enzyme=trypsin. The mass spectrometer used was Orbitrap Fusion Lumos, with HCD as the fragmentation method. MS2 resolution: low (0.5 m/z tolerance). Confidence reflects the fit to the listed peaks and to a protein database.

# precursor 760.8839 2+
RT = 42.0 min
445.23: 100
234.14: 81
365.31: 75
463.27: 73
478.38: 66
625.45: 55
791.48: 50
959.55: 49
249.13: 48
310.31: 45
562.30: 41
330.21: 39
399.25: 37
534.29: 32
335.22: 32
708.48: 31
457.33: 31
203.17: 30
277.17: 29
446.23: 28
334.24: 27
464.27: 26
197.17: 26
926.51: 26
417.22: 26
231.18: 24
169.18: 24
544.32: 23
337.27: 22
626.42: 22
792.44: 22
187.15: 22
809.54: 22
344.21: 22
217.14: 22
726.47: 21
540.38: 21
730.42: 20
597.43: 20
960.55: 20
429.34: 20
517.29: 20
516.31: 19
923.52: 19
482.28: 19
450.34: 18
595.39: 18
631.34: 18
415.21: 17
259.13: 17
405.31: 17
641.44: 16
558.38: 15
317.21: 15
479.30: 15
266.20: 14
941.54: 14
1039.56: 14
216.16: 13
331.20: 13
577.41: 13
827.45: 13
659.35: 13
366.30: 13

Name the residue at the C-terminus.
Asparagine, i.e. N.

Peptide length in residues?
A total of 14 residues.

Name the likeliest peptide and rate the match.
{"EFADVPAPVLFTTN": 0.99}

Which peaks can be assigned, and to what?
216.16: y2-H2O
217.14: y2-NH3
234.14: y2
249.13: a2
259.13: b2-H2O
277.17: b2
317.21: y3-H2O
330.21: b3-H2O
335.22: y3
445.23: b4-H2O
446.23: b4-H2O 13C
463.27: b4
482.28: y4
534.29: a5
544.32: b5-H2O
562.30: b5
595.39: y5
631.34: a6
659.35: b6
730.42: b7
791.48: y7
792.44: y7 13C
827.45: b8
926.51: b9
941.54: y9-H2O
959.55: y9
960.55: y9 13C
1039.56: b10

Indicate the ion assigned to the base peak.
m/z 445.23 is b4-H2O: the first 4 residues (EFAD), charge 1+ after loss of water.

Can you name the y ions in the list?
y2, y3, y4, y5, y7 and y9.

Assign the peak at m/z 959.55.
The m/z 959.55 peak is y9, meaning the last 9 residues (PAPVLFTTN), charge 1+.

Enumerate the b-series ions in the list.
b2, b4, b5, b6, b7, b8, b9 and b10.